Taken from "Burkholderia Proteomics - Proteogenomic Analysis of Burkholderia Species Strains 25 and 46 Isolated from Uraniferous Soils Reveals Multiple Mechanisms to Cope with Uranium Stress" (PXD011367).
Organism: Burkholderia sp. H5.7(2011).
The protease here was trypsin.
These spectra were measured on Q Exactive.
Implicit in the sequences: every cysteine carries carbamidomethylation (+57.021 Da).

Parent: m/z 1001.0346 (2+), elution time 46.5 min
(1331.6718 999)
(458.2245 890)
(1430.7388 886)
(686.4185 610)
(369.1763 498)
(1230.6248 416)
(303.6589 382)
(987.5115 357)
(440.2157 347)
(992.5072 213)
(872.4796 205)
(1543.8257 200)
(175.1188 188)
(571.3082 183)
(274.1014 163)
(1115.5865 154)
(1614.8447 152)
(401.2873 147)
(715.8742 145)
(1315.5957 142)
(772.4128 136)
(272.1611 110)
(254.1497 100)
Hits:
1. DASLAIVTDKDADGLDIIR, secure, 99%
Modifications: none | Theoretical neutral mass: 2000.0426 Da | Explained intensity: 93% | Precursor neutral mass: 2000.055 Da | Order not fixed by the main ion series: D1-S3, A12-D13, G14-D16
Matched peaks: y12+ 1331.6718, b5+ 458.2245, y13+ 1430.7388, y6+ 686.4185, b4-H2O+ 369.1763, y11+ 1230.6248, y9+ 987.5115, b5-H2O+ 440.2157, parent-NH3++ 992.5072, y8+ 872.4796, y14+ 1543.8257, y1+ 175.1188, b6+ 571.3082, b3+ 274.1014, y10+ 1115.5865, y15+ 1614.8447, y3+ 401.2873, y13++ 715.8742, y14++ 772.4128, internal-ASL 272.1611, internal-ASL-H2O 254.1497